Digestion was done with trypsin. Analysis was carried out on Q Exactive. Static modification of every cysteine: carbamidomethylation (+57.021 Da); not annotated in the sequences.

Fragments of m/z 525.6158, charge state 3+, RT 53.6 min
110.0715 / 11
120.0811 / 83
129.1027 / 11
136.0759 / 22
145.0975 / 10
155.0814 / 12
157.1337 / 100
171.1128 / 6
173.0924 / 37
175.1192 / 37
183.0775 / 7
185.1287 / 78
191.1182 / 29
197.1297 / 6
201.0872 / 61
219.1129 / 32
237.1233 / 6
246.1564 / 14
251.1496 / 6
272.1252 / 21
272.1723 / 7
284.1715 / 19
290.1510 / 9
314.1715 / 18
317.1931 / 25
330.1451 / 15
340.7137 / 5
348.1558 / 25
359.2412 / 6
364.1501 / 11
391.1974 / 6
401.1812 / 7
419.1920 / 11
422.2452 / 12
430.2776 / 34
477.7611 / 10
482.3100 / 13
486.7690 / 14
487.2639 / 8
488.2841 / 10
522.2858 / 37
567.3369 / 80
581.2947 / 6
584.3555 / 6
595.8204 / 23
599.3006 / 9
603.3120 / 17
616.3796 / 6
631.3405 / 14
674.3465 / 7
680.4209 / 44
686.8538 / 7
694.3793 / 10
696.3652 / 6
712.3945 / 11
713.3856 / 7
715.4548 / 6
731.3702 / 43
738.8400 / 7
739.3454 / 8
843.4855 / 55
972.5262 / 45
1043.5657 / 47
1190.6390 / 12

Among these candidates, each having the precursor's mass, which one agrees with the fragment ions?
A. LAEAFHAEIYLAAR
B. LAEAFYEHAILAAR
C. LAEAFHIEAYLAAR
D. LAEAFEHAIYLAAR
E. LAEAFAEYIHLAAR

Selected: E, LAEAFAEYIHLAAR.

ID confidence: 99%
Interpreted peaks: 110.07 = imm(H), 120.08 = imm(F), 136.08 = imm(Y), 157.13 = a2, 173.09 = internal AE-CO, 175.12 = y1, 183.08 = internal AE-H2O, 185.13 = b2, 191.12 = internal AF-CO, 201.09 = internal AE, 219.11 = internal AF, 246.16 = y2, 251.15 = internal IH, 272.13 = internal AEA, 284.17 = y5^2, 290.15 = internal AFA, 314.17 = b3, 317.19 = y3, 330.15 = internal EAF-H2O, 340.71 = y6^2, 348.16 = internal EAF, 364.15 = internal AEY, 419.19 = internal AEAF, 422.25 = y7^2, 430.28 = y4, 477.76 = y8-H2O^2, 486.77 = y8^2, 522.29 = y9^2, 567.34 = y5, 595.82 = y10^2, 603.31 = b6, 631.34 = y11^2, 680.42 = y6, 686.85 = y12-H2O^2, 843.49 = y7, 972.53 = y8, 1043.57 = y9, 1190.64 = y10